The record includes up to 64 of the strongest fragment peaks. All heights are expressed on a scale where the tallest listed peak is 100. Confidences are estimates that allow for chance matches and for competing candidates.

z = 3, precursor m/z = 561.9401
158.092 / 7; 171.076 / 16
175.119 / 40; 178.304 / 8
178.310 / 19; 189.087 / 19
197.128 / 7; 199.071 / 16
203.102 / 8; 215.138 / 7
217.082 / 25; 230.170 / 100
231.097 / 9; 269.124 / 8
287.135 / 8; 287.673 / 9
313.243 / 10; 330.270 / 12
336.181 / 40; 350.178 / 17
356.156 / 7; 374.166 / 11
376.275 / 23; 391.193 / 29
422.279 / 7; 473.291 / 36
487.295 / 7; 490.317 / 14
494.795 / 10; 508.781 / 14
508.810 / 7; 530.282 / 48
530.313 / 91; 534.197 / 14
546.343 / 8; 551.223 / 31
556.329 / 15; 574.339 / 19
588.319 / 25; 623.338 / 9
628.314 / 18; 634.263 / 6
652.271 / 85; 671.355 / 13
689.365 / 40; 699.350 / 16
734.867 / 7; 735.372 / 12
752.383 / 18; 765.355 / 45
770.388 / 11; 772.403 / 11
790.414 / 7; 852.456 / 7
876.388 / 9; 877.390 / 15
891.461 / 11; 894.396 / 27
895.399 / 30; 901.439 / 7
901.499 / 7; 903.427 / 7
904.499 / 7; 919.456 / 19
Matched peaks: 175.119 y1, 391.193 y3, 551.223 y4, 652.271 y5, 765.355 y6, 894.396 y7, 217.082 b2, 574.339 b3, 287.673 b3++, 689.365 b4, 790.414 b5, 919.456 b6, 158.092 y1-NH3, 287.135 y2-NH3, 374.166 y3-NH3, 534.197 y4-NH3, 634.263 y5-H2O, 876.388 y7-H2O, 199.071 b2-H2O, 556.329 b3-H2O, 671.355 b4-H2O, 336.181 b4-H2O++, 772.403 b5-H2O, 901.439 b6-H2O, 189.087 a2, 546.343 a3, 891.461 a6, 197.128 IT-H2O internal, 203.102 TE-CO internal, 215.138 IT internal, 231.097 TE internal, 473.291 DK[TMT6plex] internal, 588.319 DK[TMT6plex]D internal, 230.170 cleaved tag, 895.399 y7 isotope
Putative peptide: TDK[TMT6plex]DTEITC[Carbamidomethyl]SER
Match probability: 99%
Molecular formula: C64[13C]4H115N18[15N]O28S
Mass error: +0.0 ppm
Bond coverage: 9 of 11
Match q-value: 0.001
Organism: Mus musculus
Neutral mass: 1682.798 Da

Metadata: Biological source: Mus musculus. Sample conditions: material: jejunal tissue. Digested with trypsin. The fragmentation method was HCD, and the measurements were made on Orbitrap Fusion Lumos.